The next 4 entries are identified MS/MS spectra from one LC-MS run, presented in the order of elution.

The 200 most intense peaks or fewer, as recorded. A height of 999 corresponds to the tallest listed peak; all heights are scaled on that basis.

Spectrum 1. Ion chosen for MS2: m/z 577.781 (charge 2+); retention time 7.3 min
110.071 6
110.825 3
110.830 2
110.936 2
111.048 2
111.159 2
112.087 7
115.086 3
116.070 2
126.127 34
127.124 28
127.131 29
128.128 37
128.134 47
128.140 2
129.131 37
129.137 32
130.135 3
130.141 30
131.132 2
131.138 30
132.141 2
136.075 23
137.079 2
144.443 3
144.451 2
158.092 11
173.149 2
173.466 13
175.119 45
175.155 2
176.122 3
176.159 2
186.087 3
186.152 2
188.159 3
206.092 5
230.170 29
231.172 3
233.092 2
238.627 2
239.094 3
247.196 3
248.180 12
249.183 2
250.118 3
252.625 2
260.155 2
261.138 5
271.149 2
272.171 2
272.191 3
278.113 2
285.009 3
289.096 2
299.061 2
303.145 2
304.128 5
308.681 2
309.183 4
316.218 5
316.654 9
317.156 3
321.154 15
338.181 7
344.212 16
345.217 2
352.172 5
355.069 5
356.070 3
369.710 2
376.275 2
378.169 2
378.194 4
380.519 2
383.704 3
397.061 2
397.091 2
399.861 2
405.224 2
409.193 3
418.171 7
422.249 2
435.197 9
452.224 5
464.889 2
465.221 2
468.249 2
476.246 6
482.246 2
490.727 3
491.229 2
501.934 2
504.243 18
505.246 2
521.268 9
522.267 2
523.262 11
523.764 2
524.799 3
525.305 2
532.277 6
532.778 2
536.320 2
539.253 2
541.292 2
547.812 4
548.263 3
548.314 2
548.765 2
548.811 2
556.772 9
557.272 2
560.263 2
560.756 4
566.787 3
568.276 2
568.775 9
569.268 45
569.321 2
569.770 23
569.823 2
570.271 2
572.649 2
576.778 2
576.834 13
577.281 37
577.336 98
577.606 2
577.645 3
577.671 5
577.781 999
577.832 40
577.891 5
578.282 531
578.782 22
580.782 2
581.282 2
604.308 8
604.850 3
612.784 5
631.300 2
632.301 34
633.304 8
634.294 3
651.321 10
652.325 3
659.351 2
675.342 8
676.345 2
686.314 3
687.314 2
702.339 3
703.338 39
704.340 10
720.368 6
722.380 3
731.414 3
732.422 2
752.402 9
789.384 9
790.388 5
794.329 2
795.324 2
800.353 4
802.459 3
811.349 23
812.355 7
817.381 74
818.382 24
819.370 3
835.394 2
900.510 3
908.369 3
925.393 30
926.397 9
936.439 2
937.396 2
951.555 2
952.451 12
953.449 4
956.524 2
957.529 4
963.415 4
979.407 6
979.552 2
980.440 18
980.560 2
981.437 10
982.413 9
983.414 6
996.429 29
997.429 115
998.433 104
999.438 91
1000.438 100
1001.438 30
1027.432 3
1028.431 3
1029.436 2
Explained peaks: [(112.087, "immonium R-NH3"), (126.127, "reporter ion"), (127.124, "reporter ion"), (127.131, "reporter ion"), (128.128, "reporter ion"), (128.134, "reporter ion"), (128.140, "reporter ion"), (129.131, "reporter ion"), (129.137, "reporter ion"), (130.135, "reporter ion"), (130.141, "reporter ion"), (131.132, "reporter ion"), (131.138, "reporter ion"), (132.141, "reporter ion M+1"), (136.075, "immonium Y"), (137.079, "immonium Y M+1"), (158.092, "y1-NH3"), (175.119, "y1"), (176.122, "y1 M+1"), (186.087, "int. AN"), (230.170, "whole tag"), (231.172, "whole tag M+1"), (250.118, "int. NY-CO"), (278.113, "int. NY"), (289.096, "int. C[+57.0215]Q"), (316.218, "a1"), (321.154, "y2-NH3"), (338.181, "y2"), (344.212, "b1"), (345.217, "b1 M+1"), (435.197, "y3-NH3"), (452.224, "y3"), (476.246, "a2"), (504.243, "b2"), (505.246, "b2 M+1"), (523.262, "y4"), (568.775, "precursor-H2O++"), (569.268, "precursor-NH3++"), (569.770, "precursor-NH3++ M+1"), (570.271, "precursor-NH3++ M+2"), (577.781, "precursor++"), (578.282, "precursor++ M+1"), (578.782, "precursor++ M+2"), (604.308, "a3"), (632.301, "b3"), (633.304, "b3 M+1"), (634.294, "y5-NH3"), (651.321, "y5"), (652.325, "y5 M+1"), (675.342, "a4"), (676.345, "a4 M+1"), (686.314, "b4-NH3"), (687.314, "b4-NH3 M+1"), (703.338, "b4"), (704.340, "b4 M+1"), (789.384, "a5"), (790.388, "a5 M+1"), (794.329, "y6-NH3"), (800.353, "b5-NH3"), (811.349, "y6"), (812.355, "y6 M+1"), (817.381, "b5"), (818.382, "b5 M+1"), (952.451, "a6"), (953.449, "a6 M+1"), (963.415, "b6-NH3"), (980.440, "b6"), (981.437, "b6 M+1")]
Assignment: [+229.1629]-NC[+57.0215]QANYR [confident]
PTMs: a TMT 6/10/11-plex tag on the N-terminus and carbamidomethylation on C2; Source protein: Asparaginase-like protein (CTHT_0019190, G0S305)

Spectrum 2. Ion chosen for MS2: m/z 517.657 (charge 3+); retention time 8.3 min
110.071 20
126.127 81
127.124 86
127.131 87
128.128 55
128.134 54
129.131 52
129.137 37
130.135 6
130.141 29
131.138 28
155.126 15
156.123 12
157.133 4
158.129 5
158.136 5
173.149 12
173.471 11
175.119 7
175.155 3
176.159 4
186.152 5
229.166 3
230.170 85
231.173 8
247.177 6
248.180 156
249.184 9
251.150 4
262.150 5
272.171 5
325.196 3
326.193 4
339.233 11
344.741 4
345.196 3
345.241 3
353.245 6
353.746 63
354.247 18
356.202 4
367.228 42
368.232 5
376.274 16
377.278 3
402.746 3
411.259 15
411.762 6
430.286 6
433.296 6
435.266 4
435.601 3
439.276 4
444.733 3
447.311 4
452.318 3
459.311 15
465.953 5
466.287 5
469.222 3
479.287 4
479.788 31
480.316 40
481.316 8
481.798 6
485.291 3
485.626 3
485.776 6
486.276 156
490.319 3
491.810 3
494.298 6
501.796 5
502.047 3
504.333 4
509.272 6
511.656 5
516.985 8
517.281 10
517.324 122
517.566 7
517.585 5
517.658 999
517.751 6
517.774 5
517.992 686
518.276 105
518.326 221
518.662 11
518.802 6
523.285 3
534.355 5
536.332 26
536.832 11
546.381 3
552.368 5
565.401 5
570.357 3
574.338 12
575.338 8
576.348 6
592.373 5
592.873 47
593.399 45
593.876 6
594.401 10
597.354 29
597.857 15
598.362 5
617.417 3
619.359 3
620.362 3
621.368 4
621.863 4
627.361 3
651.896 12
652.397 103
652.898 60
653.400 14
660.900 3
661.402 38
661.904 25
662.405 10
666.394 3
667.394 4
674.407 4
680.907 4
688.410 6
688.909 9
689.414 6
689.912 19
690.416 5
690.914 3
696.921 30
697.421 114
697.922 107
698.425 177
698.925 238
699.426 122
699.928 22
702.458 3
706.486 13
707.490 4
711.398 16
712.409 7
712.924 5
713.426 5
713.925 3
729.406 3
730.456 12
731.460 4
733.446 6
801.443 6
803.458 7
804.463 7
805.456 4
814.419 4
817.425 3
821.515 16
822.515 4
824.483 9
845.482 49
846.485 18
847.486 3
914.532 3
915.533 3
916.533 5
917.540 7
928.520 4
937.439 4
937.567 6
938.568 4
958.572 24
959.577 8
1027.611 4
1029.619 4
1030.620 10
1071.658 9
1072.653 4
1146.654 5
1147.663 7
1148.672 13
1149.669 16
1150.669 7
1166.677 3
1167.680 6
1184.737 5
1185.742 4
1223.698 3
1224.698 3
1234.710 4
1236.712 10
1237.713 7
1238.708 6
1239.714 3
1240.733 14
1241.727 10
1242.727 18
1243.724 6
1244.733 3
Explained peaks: [(110.071, "immonium H"), (126.127, "reporter ion"), (127.124, "reporter ion"), (127.131, "reporter ion"), (128.128, "reporter ion"), (128.134, "reporter ion"), (129.131, "reporter ion"), (129.137, "reporter ion"), (130.135, "reporter ion"), (130.141, "reporter ion"), (131.138, "reporter ion"), (175.119, "y1"), (230.170, "whole tag"), (231.173, "whole tag M+1"), (262.150, "y2"), (339.233, "a1"), (344.741, "b4-H2O++"), (345.241, "b4-H2O++ M+1"), (353.746, "b4++"), (354.247, "b4++ M+1"), (367.228, "b1"), (368.232, "b1 M+1"), (452.318, "a2"), (479.788, "y9++"), (480.316, "b2"), (481.316, "b2 M+1"), (511.656, "precursor-H2O+++"), (517.658, "precursor+++"), (517.992, "precursor+++ M+1"), (518.326, "precursor+++ M+2"), (518.662, "precursor+++ M+3"), (536.332, "y10++"), (536.832, "y10++ M+1"), (565.401, "a3"), (592.873, "y11++"), (593.399, "b3"), (594.401, "b3 M+1"), (706.486, "b4"), (707.490, "b4 M+1"), (845.482, "y8"), (846.485, "y8 M+1"), (847.486, "y8 M+2"), (958.572, "y9"), (959.577, "y9 M+1"), (1071.658, "y10"), (1072.653, "y10 M+1"), (1184.737, "y11"), (1185.742, "y11 M+1")]
Assignment: [+229.1629]-HLLINTIALASR [fairly confident]
PTMs: a TMT 6/10/11-plex tag on the N-terminus; Source protein: Uncharacterized protein (CTHT_0003960, G0RZS0)

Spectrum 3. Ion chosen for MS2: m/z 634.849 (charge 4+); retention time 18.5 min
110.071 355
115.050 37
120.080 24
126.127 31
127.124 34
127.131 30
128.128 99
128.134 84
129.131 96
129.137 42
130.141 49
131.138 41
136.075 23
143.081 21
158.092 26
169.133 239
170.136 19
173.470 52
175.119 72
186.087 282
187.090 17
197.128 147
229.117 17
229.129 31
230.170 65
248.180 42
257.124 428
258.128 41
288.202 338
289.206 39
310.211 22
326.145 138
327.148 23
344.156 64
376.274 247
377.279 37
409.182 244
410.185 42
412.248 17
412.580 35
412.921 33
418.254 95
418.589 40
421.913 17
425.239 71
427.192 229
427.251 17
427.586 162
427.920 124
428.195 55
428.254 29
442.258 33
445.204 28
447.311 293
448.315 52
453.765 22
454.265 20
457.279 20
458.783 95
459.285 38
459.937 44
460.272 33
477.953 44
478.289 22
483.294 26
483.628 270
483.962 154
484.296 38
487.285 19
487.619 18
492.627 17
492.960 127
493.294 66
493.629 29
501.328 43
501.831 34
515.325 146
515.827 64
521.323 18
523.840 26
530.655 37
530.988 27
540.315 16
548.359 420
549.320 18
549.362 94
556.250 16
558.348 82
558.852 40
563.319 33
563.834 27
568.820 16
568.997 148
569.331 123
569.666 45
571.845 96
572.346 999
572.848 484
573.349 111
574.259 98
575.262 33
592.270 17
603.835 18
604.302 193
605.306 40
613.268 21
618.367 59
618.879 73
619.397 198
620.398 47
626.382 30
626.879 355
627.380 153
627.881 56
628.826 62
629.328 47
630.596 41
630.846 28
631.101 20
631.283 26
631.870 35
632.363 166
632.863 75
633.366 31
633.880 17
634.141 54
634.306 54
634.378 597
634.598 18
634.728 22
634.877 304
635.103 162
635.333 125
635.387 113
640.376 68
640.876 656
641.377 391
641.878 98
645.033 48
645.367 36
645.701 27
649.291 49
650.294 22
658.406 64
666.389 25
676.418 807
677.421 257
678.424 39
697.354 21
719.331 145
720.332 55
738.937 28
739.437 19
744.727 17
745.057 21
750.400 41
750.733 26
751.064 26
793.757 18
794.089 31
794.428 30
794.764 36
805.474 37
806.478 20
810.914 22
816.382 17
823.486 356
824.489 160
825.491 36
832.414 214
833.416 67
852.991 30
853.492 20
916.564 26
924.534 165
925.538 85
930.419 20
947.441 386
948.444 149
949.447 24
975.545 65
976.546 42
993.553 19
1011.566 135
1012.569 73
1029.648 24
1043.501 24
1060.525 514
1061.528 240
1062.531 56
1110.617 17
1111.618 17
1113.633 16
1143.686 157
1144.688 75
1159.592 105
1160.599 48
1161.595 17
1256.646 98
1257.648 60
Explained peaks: [(110.071, "immonium H"), (126.127, "reporter ion"), (127.124, "reporter ion"), (127.131, "reporter ion"), (128.128, "reporter ion"), (128.134, "reporter ion"), (129.131, "reporter ion"), (129.137, "reporter ion"), (130.141, "reporter ion"), (131.138, "reporter ion"), (158.092, "y1-NH3"), (169.133, "int. PV-CO"), (170.136, "int. PV-CO M+1"), (175.119, "y1"), (197.128, "int. PV"), (229.117, "int. ID"), (230.170, "whole tag"), (288.202, "y2"), (289.206, "y2 M+1"), (310.211, "int. PVI"), (425.239, "int. PVID"), (427.586, "b7+++"), (427.920, "b7+++ M+1"), (428.254, "b7+++ M+2"), (458.783, "b4++"), (459.285, "b4++ M+1"), (459.937, "b8+++"), (460.272, "b8+++ M+1"), (492.960, "b9+++"), (493.294, "b9+++ M+1"), (493.629, "b9+++ M+2"), (515.325, "b5++"), (515.827, "b5++ M+1"), (530.655, "b10+++"), (530.988, "b10+++ M+1"), (563.834, "b6-NH3++"), (568.997, "b11+++"), (569.331, "b11+++ M+1"), (569.666, "b11+++ M+2"), (572.346, "b6++"), (572.848, "b6++ M+1"), (573.349, "b6++ M+2"), (604.302, "y5"), (605.306, "y5 M+1"), (628.826, "y11++"), (629.328, "y11++ M+1"), (630.596, "precursor-NH3++++"), (630.846, "precursor-NH3++++ M+1"), (631.101, "precursor-NH3++++ M+2"), (631.870, "b7-H2O++"), (632.363, "b7-NH3++"), (632.863, "b7-NH3++ M+1"), (633.366, "b7-NH3++ M+2"), (640.876, "b7++"), (641.377, "b7++ M+1"), (641.878, "b7++ M+2"), (645.033, "b13+++"), (645.367, "b13+++ M+1"), (645.701, "b13+++ M+2"), (697.354, "y12++"), (719.331, "y6"), (720.332, "y6 M+1"), (738.937, "b9++"), (739.437, "b9++ M+1"), (750.400, "b16+++"), (750.733, "b16+++ M+1"), (751.064, "b16+++ M+2"), (810.914, "y14++"), (832.414, "y7"), (833.416, "y7 M+1"), (852.991, "b11++"), (853.492, "b11++ M+1"), (916.564, "b4"), (930.419, "y8-NH3"), (947.441, "y8"), (948.444, "y8 M+1"), (949.447, "y8 M+2"), (1029.648, "b5"), (1043.501, "y9-NH3"), (1060.525, "y9"), (1061.528, "y9 M+1"), (1062.531, "y9 M+2"), (1143.686, "b6"), (1144.688, "b6 M+1"), (1159.592, "y10"), (1160.599, "y10 M+1"), (1161.595, "y10 M+2"), (1256.646, "y11"), (1257.648, "y11 M+1")]
Assignment: [+229.1629]-K[+229.1629]NTNLNHPVIDLDSNDLR [confident]
PTMs: a TMT 6/10/11-plex tag on the N-terminus and a TMT 6/10/11-plex tag on K1; Source protein: lytic cellulose monooxygenase (C4-dehydrogenating) (CTHT_0003950, G0RZR9)

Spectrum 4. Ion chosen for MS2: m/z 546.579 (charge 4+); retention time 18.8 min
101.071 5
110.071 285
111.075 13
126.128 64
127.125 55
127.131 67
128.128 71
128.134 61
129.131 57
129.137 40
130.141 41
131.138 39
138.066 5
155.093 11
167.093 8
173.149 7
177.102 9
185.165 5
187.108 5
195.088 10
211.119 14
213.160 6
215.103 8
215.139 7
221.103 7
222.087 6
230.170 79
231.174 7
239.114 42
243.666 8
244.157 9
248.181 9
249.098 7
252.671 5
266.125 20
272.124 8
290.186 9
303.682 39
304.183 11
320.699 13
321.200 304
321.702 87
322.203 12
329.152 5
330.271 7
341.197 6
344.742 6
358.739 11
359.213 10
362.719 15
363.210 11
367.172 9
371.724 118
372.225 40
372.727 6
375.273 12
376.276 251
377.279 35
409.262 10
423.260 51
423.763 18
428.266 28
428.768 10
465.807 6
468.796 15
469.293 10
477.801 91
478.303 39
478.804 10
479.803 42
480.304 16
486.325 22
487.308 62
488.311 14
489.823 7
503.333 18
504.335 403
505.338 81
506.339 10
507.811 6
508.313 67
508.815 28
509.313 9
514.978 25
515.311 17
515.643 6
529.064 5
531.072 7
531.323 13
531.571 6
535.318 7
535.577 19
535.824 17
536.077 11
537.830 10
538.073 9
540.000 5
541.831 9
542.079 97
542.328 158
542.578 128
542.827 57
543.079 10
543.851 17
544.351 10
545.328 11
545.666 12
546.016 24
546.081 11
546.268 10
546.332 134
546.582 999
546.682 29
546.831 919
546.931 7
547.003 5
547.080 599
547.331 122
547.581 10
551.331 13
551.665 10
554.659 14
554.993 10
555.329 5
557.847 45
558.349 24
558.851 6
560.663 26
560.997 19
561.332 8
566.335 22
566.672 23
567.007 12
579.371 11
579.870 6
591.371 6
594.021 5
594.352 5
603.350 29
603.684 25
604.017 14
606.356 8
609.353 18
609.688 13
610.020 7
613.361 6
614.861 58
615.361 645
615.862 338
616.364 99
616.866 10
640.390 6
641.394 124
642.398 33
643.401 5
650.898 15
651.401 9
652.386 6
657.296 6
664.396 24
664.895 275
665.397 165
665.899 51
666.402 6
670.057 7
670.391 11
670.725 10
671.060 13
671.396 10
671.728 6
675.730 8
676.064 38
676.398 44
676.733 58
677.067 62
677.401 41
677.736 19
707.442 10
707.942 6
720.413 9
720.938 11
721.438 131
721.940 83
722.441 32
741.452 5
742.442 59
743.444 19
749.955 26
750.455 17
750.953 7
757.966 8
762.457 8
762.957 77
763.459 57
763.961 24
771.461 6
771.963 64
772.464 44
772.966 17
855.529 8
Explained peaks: [(101.071, "immonium Q"), (110.071, "immonium H"), (111.075, "immonium H M+1"), (126.128, "reporter ion"), (127.125, "reporter ion"), (127.131, "reporter ion"), (128.128, "reporter ion"), (128.134, "reporter ion"), (129.131, "reporter ion"), (129.137, "reporter ion"), (130.141, "reporter ion"), (131.138, "reporter ion"), (185.165, "int. VL-CO"), (187.108, "int. VD-CO"), (211.119, "int. TH-CO"), (213.160, "int. VL"), (215.103, "int. VD"), (215.139, "int. LT"), (221.103, "int. TH-H2O"), (230.170, "whole tag"), (231.174, "whole tag M+1"), (239.114, "int. TH"), (244.157, "y2-NH3++"), (252.671, "y2++"), (266.125, "int. HQ"), (272.124, "int. GVD"), (321.200, "y3++"), (321.702, "y3++ M+1"), (322.203, "y3++ M+2"), (358.739, "b2++"), (359.213, "b1"), (362.719, "y4-H2O++"), (363.210, "y4-NH3++"), (367.172, "int. THQ"), (371.724, "y4++"), (372.225, "y4++ M+1"), (372.727, "y4++ M+2"), (376.276, "y1"), (377.279, "y1 M+1"), (423.260, "b3++"), (423.763, "b3++ M+1"), (428.266, "y5++"), (428.768, "y5++ M+1"), (468.796, "y6-H2O++"), (477.801, "y6++"), (478.303, "y6++ M+1"), (478.804, "y6++ M+2"), (479.803, "b4++"), (480.304, "b4++ M+1"), (486.325, "y2-H2O"), (487.308, "y2-NH3"), (488.311, "y2-NH3 M+1"), (504.335, "y2"), (505.338, "y2 M+1"), (506.339, "y2 M+2"), (508.313, "b5++"), (508.815, "b5++ M+1"), (509.313, "b5++ M+2"), (535.318, "y7++"), (542.079, "precursor-H2O++++"), (542.328, "precursor-NH3++++"), (542.578, "precursor-NH3++++ M+1"), (542.827, "precursor-NH3++++ M+2"), (543.079, "precursor-NH3++++ M+3"), (546.582, "precursor++++"), (546.831, "precursor++++ M+1"), (547.080, "precursor++++ M+2"), (547.331, "precursor++++ M+3"), (557.847, "b6++"), (558.349, "b6++ M+1"), (558.851, "b6++ M+2"), (560.663, "b11+++"), (560.997, "b11+++ M+1"), (561.332, "b11+++ M+2"), (603.350, "b12+++"), (603.684, "b12+++ M+1"), (604.017, "b12+++ M+2"), (606.356, "b7-H2O++"), (613.361, "y9++"), (615.361, "b7++"), (615.862, "b7++ M+1"), (616.364, "b7++ M+2"), (616.866, "b7++ M+3"), (641.394, "y3"), (642.398, "y3 M+1"), (643.401, "y3 M+2"), (664.895, "b8++"), (665.397, "b8++ M+1"), (665.899, "b8++ M+2"), (666.402, "b8++ M+3"), (721.438, "b9++"), (721.940, "b9++ M+1"), (722.441, "b9++ M+2"), (742.442, "y4"), (743.444, "y4 M+1"), (762.957, "b10-H2O++"), (763.459, "b10-H2O++ M+1"), (763.961, "b10-H2O++ M+2"), (771.963, "b10++"), (772.464, "b10++ M+1"), (772.966, "b10++ M+2"), (855.529, "y5")]
Assignment: [+229.1629]-EK[+229.1629]ELGVDVLTHQK[+229.1629] [confident]
PTMs: a TMT 6/10/11-plex tag on the N-terminus, a TMT 6/10/11-plex tag on K2 and a TMT 6/10/11-plex tag on K13; Source protein: Isocitrate lyase (CTHT_0010800, G0S0P9)

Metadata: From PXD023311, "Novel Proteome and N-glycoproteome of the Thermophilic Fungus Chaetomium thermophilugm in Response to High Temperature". The origin of the sample is Thermochaetoides thermophila. Sample details: strain: CGMCC 3.17990; material: mycelium; medium: CCM medium; time: 3 days growth; temperature: 30, 50 and 55 °C mixed in one TMT set; fraction: 2. Proteins were proteolysed with trypsin. Data were collected with HCD fragmentation on Q Exactive Plus.